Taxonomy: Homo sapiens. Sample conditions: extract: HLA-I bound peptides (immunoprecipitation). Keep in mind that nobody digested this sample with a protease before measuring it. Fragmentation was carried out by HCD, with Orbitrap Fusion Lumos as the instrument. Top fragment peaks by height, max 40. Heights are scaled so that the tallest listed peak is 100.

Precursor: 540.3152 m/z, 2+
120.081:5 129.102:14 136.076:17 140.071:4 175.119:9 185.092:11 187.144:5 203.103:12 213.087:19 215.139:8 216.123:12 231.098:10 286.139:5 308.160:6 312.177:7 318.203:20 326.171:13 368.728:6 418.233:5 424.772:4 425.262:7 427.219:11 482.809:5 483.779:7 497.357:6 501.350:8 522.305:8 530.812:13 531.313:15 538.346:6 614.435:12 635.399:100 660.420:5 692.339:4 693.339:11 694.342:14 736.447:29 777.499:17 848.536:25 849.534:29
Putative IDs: {"ETLTPLIHR": 0.99}
Modified residues: none | Molecular formula: C48H82N14O14 | Calculated mass: 1078.6135 Da | Mass error: +2.2 ppm | Matched intensity: 58% | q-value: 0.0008 | Source protein: Probable helicase senataxin (SETX, Q7Z333) | Residues the ladder does not order: E1-T2
Fragment assignments:
120.081 5 unassigned
129.102 14 unassigned
136.076 17 unassigned
140.071 4 unassigned
175.119 9 y(1)
185.092 11 unassigned
187.144 5 TL-CO internal
203.103 12 a(2)
213.087 19 b(2)-H2O
215.139 8 TL internal
216.123 12 unassigned
231.098 10 b(2)
286.139 5 unassigned
308.160 6 unassigned
312.177 7 y(2)
318.203 20 y(5)++
326.171 13 b(3)-H2O
368.728 6 y(6)++
418.233 5 unassigned
424.772 4 unassigned
425.262 7 y(3)
427.219 11 b(4)-H2O
482.809 5 unassigned
483.779 7 unassigned
497.357 6 unassigned
501.350 8 unassigned
522.305 8 unassigned
530.812 13 unassigned
531.313 15 precursor-H2O++
538.346 6 y(4)
614.435 12 unassigned
635.399 100 y(5)
660.420 5 unassigned
692.339 4 unassigned
693.339 11 unassigned
694.342 14 unassigned
736.447 29 y(6)
777.499 17 unassigned
848.536 25 unassigned
849.534 29 y(7)
Likely interfering peptide: ETAYIRVKV/2 at m/z 539.82, with y(4) 501.350, y(5) 614.435, y(6) 777.499, y(7) 848.536